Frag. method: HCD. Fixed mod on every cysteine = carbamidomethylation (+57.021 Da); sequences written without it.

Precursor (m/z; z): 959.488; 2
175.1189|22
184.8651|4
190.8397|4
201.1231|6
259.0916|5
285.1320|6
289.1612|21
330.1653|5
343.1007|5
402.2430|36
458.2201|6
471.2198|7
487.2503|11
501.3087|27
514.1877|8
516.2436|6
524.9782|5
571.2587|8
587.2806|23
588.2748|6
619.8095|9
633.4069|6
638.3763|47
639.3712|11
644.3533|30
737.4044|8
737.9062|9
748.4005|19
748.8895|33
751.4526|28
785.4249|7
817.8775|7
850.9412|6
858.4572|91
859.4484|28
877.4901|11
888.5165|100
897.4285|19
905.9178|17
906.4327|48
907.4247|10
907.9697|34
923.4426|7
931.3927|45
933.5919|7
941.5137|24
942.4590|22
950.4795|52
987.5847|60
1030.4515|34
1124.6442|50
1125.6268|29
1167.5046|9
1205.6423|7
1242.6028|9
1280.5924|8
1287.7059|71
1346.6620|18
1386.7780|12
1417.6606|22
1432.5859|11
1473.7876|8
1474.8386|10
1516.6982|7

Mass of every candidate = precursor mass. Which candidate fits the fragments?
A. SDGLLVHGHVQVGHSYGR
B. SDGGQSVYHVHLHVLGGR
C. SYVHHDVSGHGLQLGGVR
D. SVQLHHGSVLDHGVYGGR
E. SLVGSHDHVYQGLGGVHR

Option B, SDGGQSVYHVHLHVLGGR. Matches among the b and y ions: 2 for A, 20 for B, 3 for C, 3 for D and 4 for E.

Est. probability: 99%
Assignments: y1 = 175.1189, y3 = 289.1612, y4 = 402.2430, y5 = 501.3087, b6-H2O = 514.1877, y6 = 638.3763, y11++ = 644.3533, y13++ = 737.4044, y13++ M+1 = 737.9062, y7 = 751.4526, y16++ = 858.4572, y8 = 888.5165, b9 = 931.3927, precursor-H2O++ = 950.4795, y9 = 987.5847, b10 = 1030.4515, y10 = 1124.6442, b11 = 1167.5046, b12 = 1280.5924, y11 = 1287.7059, y12 = 1386.7780, b13 = 1417.6606, y13 = 1473.7876